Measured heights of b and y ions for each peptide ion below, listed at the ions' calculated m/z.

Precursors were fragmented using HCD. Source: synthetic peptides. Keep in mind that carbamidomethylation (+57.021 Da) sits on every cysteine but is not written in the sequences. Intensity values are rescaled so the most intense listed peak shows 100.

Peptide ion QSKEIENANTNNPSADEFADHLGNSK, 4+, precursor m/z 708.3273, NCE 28
147.11 2 y1
216.10 8 b2
234.14 3 y2
328.18 4 y6(2+)
348.19 2 y3
405.21 10 y4
415.21 3 b7(2+)
421.21 2 y8(2+)
450.72 4 b8(2+)
473.24 2 b4
494.75 4 y9(2+)
496.56 24 y14(3+)
507.75 3 b9(2+)
518.29 5 y5
534.58 1 y15(3+)
558.27 4 b10(2+)
559.27 5 y10(2+)
586.32 3 b5
606.27 4 y17(3+)
615.29 2 b11(2+)
616.78 4 y11(2+)
644.29 3 y18(3+)
652.30 9 y12(2+)
672.31 4 b12(2+)
695.82 27 y13(2+)
715.36 5 b6
744.34 100 y14(2+)
770.38 6 y7
801.36 18 y15(2+)
829.41 3 b7
841.42 8 y8
858.38 11 y16(2+)
866.39 2 b24(3+)
895.40 2 b25(3+)
900.44 8 b8
901.41 5 y25(3+)
908.91 7 y17(2+)
965.93 8 y18(2+)
988.48 7 y9
1014.49 4 b9
1117.53 4 y10
1229.58 1 b11
1232.55 4 y11
1303.59 4 y12
1343.62 1 b12
1390.62 2 y13
1487.68 4 y14

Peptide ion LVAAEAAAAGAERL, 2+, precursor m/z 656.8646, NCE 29
213.16 64 b2
284.20 43 b3
288.20 6 y2
355.23 15 b4
417.25 4 y3
484.28 9 b5
488.28 8 y4
515.27 1 y11(2+)
545.30 58 y5
550.79 1 y12(2+)
555.31 11 b6
616.34 53 y6
626.35 12 b7
687.38 67 y7
697.39 6 b8
758.42 74 y8
768.43 2 b9
825.45 1 b10
829.45 75 y9
958.50 55 y10
1029.53 43 y11
1100.57 100 y12
1199.64 4 y13

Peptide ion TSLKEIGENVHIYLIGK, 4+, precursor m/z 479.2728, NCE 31
147.11 24 y1
189.09 34 b2
204.13 100 y2
280.16 4 b5(2+)
302.17 2 b3
317.22 40 y3
422.26 39 y7(2+)
441.24 2 b12(3+)
471.79 9 y8(2+)
528.81 24 y9(2+)
538.31 45 y14(3+)
559.31 32 b5
570.99 2 b15(3+)
576.00 13 y15(3+)
593.37 49 y5
604.82 11 b11(2+)
605.01 40 y16(3+)
621.85 97 y11(2+)
661.36 8 b12(2+)
678.39 40 y12(2+)
706.45 38 y6
729.41 6 b7
742.91 45 y13(2+)
799.43 3 b14(2+)
806.96 21 y14(2+)
843.51 44 y7
858.46 2 b8
942.58 6 y8
972.50 2 b9
1056.62 6 y9
1071.57 3 b10
1242.68 9 y11

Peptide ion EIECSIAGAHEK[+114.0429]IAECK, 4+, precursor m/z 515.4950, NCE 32
147.11 14 y1
243.13 8 b2
307.14 20 y2
372.18 4 b3
436.19 4 y3
443.22 4 y11(3+)
507.22 13 y4
532.21 2 b4
564.78 17 y8(2+)
600.30 10 y9(2+)
620.31 8 y5
628.81 34 y10(2+)
664.32 100 y11(2+)
720.87 11 y12(2+)
764.38 10 y13(2+)
862.45 5 y6
991.49 8 y7
1128.55 3 y8

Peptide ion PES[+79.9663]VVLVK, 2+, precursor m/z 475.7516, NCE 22
147.11 100 y1
227.10 37 b2
246.18 49 y2
359.27 44 y3
394.10 25 b3
458.33 25 y4
493.17 8 b4
557.40 24 y5
592.24 45 b5
705.32 47 b6
724.40 45 y6
804.39 32 b7
853.44 28 y7

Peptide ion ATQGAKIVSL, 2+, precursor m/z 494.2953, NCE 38
132.10 81 y1
173.09 26 b2
219.13 100 y2
301.15 5 b3
318.20 2 y3
358.17 14 b4
429.21 20 b5
557.30 9 b6
559.38 8 y5
630.42 4 y6
670.39 34 b7
687.44 14 y7
769.46 8 b8

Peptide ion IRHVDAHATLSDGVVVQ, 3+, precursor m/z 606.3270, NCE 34
147.08 60 y1
246.14 27 y2
270.19 3 b2
407.25 1 b3
415.23 10 b7(2+)
450.74 12 b8(2+)
501.27 24 b9(2+)
506.32 3 b4
557.81 11 b10(2+)
601.33 8 b11(2+)
621.35 15 b5
658.84 21 b12(2+)
687.35 100 b13(2+)
692.38 6 b6
736.88 28 b14(2+)
786.42 6 b15(2+)
829.44 8 b7
852.44 2 y16(2+)
900.48 7 b8
1001.53 2 b9
1114.61 1 b10
1373.69 2 b13
1472.76 1 b14

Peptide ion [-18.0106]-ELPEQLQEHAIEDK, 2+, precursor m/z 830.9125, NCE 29
147.11 12 y1
225.12 1 b2
262.14 28 y2
322.18 9 b3
391.18 22 y3
451.22 7 b4
504.27 13 y4
541.78 2 y9(2+)
575.30 16 y5
579.28 18 b5
605.81 11 y10(2+)
670.33 3 y11(2+)
692.36 12 b6
712.36 18 y6
718.85 100 y12(2+)
820.42 2 b7
841.41 16 y7
949.46 3 b8
969.46 21 y8
1082.55 20 y9
1086.52 6 b9
1157.56 8 b10
1210.61 6 y10
1270.64 8 b11
1339.65 4 y11
1399.69 6 b12
1436.70 1 y12
1514.71 4 b13

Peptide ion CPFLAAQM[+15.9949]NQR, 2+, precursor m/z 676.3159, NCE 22
405.16 50 b3
518.24 50 b4
547.77 50 y9(2+)
589.28 25 b5
692.31 25 y5
763.35 75 y6
834.39 100 y7
947.47 50 y8

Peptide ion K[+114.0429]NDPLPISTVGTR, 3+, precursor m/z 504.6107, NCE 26
175.12 1 y1
276.17 1 y2
285.14 3 b4(2+)
310.67 2 y6(2+)
333.19 21 y3
341.68 4 b5(2+)
357.19 2 b2
390.21 27 b6(2+)
415.74 81 y8(2+)
432.26 13 y4
446.75 4 b7(2+)
472.22 12 b3
490.26 2 b8(2+)
533.30 17 y5
569.27 30 b4
620.34 83 y6
682.35 100 b5
733.42 17 y7
779.40 2 b6
830.47 54 y8
892.49 5 b7
1080.57 1 b9

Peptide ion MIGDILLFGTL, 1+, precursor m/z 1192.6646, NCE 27
233.15 2 y2
245.13 11 b2
290.17 3 y3
302.15 3 b3
417.18 44 b4
437.24 17 y4
530.26 67 b5
550.32 26 y5
643.35 100 b6
663.41 16 y6
756.43 40 b7
903.50 20 b8
960.52 7 b9
1061.57 14 b10

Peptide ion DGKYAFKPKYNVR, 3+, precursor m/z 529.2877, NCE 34
173.06 4 b2
175.12 87 y1
274.19 2 y2
301.15 10 b3
340.20 6 y5(2+)
388.23 8 y3
388.72 73 y6(2+)
452.77 20 y7(2+)
454.24 3 b8(2+)
464.21 18 b4
518.28 4 b9(2+)
526.31 16 y8(2+)
535.25 15 b5
551.29 42 y4
561.82 46 y9(2+)
643.36 100 y10(2+)
682.32 12 b6
707.40 4 y11(2+)
735.91 4 y12(2+)
776.44 95 y6
810.41 2 b7
904.54 4 y7
1051.60 2 y8

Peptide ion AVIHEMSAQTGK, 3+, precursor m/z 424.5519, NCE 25
147.11 4 y1
171.11 18 b2
204.13 7 y2
252.64 1 y5(2+)
275.65 2 b5(2+)
305.18 16 y3
421.26 2 b4
433.24 9 y4
494.73 76 y9(2+)
504.28 13 y5
550.30 9 b5
551.27 100 y10(2+)
591.31 22 y6
600.81 21 y11(2+)
681.34 4 b6
722.35 15 y7
768.37 5 b7
839.41 1 b8
851.39 40 y8
988.45 3 y9

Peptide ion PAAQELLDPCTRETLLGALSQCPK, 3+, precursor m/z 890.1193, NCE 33
147.11 10 y1
169.10 32 b2
240.13 24 b3
244.17 40 y2
368.19 17 b4
404.20 22 y3
497.24 17 b5
532.25 4 y4
610.32 10 b6
619.29 12 y5
723.40 3 b7
732.37 6 y6
787.42 3 y14(2+)
803.41 3 y7
838.43 9 b8
848.42 3 b15(2+)
860.43 17 y8
915.96 100 y16(2+)
973.48 17 y17(2+)
1030.02 11 y18(2+)
1086.56 13 y19(2+)
1151.08 9 y20(2+)
1250.63 5 y22(2+)
1286.15 3 y23(2+)